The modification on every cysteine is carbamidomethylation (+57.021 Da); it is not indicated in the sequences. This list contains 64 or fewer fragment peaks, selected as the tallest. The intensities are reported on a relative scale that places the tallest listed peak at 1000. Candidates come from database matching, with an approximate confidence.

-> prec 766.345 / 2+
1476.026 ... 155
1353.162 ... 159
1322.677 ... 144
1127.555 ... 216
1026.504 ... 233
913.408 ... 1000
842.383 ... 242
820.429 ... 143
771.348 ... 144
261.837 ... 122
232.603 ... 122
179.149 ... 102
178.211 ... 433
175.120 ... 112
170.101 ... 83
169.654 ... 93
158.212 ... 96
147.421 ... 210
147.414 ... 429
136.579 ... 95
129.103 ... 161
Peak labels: y7 (842.383) | y9 (1026.504) | y10 (1127.555) | y6 (771.348) | y1 (175.120)
Candidate: SDMATLAAFDNGYR
Assignment confidence: 0.90
PTMs: none
Chemical formula: C65H98N18O23S
Intensity explained: 21%
Cleavages seen: 5 of 13
From protein: Uncharacterized protein LOC113500244 (LOC113500244, A0A7E5W8D7)

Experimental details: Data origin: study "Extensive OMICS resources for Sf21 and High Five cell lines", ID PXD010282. The study covers Spodoptera frugiperda and Trichoplusia ni. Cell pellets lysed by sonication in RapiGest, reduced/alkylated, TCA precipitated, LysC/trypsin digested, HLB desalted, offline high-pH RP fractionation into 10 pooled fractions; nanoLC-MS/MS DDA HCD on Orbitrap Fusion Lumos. The digesting enzyme was trypsin. Peaks come from MaxQuant's processed lists, in which most multiply charged fragments are given as 1+.